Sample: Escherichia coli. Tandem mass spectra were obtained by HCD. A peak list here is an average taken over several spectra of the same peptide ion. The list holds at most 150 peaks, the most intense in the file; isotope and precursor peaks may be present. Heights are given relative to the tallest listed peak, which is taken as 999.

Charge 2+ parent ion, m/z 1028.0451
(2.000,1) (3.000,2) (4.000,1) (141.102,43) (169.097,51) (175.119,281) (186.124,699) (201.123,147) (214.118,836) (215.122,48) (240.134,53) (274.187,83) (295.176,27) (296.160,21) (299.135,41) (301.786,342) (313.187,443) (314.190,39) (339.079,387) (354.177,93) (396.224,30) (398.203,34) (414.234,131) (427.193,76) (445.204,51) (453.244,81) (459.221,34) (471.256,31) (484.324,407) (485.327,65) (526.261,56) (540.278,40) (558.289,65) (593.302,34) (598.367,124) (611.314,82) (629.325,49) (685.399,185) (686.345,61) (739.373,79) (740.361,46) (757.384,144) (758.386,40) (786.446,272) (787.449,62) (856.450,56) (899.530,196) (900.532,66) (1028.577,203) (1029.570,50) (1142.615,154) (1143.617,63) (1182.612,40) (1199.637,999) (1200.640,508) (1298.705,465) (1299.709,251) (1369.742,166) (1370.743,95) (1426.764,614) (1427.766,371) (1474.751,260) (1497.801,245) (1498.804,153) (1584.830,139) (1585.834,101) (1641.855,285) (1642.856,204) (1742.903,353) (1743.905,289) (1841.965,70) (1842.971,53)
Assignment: NVVTGSAGAVGNELTSNPLVR (0.99)
Elemental formula: C86H147N27O31
Explained intensity: 86%
Organism: Escherichia coli
Interpreted peaks:
175.119 → y1
186.124 → a2
201.123 → internal VT
214.118 → b2
215.122 → b2 M+1
274.187 → y2
295.176 → b3-H2O
296.160 → b3-NH3
299.135 → internal SNP
313.187 → b3
314.190 → b3 M+1
396.224 → b4-H2O
414.234 → b4
453.244 → b5-H2O
471.256 → b5
484.324 → y4
485.327 → y4 M+1
540.278 → b6-H2O
558.289 → b6
598.367 → y5
611.314 → b7-H2O
629.325 → b7
685.399 → y6
686.345 → b8
739.373 → b9-H2O
740.361 → b9-NH3
757.384 → b9
758.386 → b9 M+1
786.446 → y7
787.449 → y7 M+1
856.450 → b10
899.530 → y8
900.532 → y8 M+1
1142.615 → y10
1143.617 → y10 M+1
1182.612 → y11-NH3
1199.637 → y11
1200.640 → y11 M+1
1298.705 → y12
1299.709 → y12 M+1
1369.742 → y13
1370.743 → y13 M+1
1426.764 → y14
1427.766 → y14 M+1
1497.801 → y15
1498.804 → y15 M+1
1584.830 → y16
1585.834 → y16 M+1
1641.855 → y17
1642.856 → y17 M+1
1742.903 → y18
1743.905 → y18 M+1
1841.965 → y19
1842.971 → y19 M+1